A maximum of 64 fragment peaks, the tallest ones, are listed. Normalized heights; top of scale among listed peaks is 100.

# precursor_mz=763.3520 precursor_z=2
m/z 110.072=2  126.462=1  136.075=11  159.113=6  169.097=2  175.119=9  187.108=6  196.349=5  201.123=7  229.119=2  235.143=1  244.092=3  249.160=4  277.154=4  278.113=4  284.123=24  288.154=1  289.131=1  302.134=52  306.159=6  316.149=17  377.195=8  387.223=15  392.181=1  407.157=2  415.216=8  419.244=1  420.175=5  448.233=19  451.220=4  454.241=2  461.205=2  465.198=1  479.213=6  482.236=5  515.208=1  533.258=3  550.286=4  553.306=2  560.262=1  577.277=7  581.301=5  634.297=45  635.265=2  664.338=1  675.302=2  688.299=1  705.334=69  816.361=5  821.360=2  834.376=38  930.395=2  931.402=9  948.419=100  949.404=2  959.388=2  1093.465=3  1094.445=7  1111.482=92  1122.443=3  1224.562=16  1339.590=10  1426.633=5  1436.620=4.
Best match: VSDLYNEAGEAAMR, 99%
PTMs: none; Monoisotopic mass: 1524.6879 Da; Mass error: +1.0 ppm; Share of listed intensity explained: 89%; Bond coverage: 13 of 13; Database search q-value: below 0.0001; Neutral mass: 1524.689 Da; Stretches of unproven order: none
Peaks accounted for: 175.12 is y1+, 306.16 is y2+, 377.20 is y3+, 448.23 is y4+, 577.28 is y5+, 634.30 is y6+, 705.33 is y7+, 834.38 is y8+, 948.42 is y9+, 1111.48 is y10+, 1224.56 is y11+, 1339.59 is y12+, 1426.63 is y13+, 187.11 is b2+, 302.13 is b3+, 415.22 is b4+, 821.36 is b7+, 289.13 is y2-NH3+, 816.36 is y8-H2O+, 1093.47 is y10-H2O+, 1094.45 is y10-NH3+, 169.10 is b2-H2O+, 284.12 is b3-H2O+, 675.30 is b6-NH3+, 159.11 is a2+, 387.22 is a4+, 201.12 is internal DL-CO, 229.12 is internal DL, 244.09 is internal NE, 249.16 is internal LY-CO, 277.15 is internal LY, 278.11 is internal YN, 316.15 is internal SDL, 392.18 is internal DLY, 407.16 is internal YNE, 479.21 is internal SDLY, 136.08 is Y immonium

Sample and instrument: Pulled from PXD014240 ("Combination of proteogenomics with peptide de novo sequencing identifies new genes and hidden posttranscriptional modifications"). The sample comes from Sordaria macrospora. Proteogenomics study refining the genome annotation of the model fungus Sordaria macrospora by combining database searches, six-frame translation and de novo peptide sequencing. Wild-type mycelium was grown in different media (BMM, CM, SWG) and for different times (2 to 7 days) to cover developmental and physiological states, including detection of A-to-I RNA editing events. The sample: strain: R19027 (wild type); genotype: wild type; genome: PRJNA391581; material: mycelium; time: 7 days; medium: BMM liquid medium; method: trypsin digestion, pH 8. Enzyme used for proteolysis: trypsin.